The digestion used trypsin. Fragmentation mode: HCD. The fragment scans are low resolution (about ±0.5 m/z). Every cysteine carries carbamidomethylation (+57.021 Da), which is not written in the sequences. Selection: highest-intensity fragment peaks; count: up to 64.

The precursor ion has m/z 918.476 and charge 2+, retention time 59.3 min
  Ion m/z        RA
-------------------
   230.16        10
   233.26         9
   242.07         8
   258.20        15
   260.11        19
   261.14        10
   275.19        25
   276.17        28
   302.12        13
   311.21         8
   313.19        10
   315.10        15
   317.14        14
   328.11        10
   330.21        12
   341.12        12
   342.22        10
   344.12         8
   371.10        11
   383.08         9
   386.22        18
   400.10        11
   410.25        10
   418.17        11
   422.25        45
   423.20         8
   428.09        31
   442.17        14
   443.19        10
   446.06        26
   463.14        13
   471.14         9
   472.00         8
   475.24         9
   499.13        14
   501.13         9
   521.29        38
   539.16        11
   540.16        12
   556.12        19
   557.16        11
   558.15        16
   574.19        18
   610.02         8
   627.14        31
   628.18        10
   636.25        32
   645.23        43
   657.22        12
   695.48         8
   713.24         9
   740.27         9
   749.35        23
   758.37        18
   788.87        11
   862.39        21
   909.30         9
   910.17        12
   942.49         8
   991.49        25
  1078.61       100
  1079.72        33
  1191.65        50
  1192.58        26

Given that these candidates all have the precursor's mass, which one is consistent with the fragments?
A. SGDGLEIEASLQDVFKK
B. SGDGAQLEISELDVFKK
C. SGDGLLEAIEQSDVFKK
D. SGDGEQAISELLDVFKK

D

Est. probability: 99%
Peak identities:
- b3-H2O, 242.07
- b3, 260.11
- y2, 275.19
- b4, 317.14
- a5, 418.17
- y3, 422.25
- y3 isotope, 423.20
- b5-H2O, 428.09
- b5, 446.06
- y4, 521.29
- b6-H2O, 556.12
- b6, 574.19
- b7-H2O, 627.14
- y5, 636.25
- b7, 645.23
- b8-H2O, 740.27
- y6, 749.35
- b8, 758.37
- y14²⁺, 788.87
- y7, 862.39
- prec-H2O²⁺, 909.30
- y8, 991.49
- y9, 1078.61
- y9 isotope, 1079.72
- y10, 1191.65
- y10 isotope, 1192.58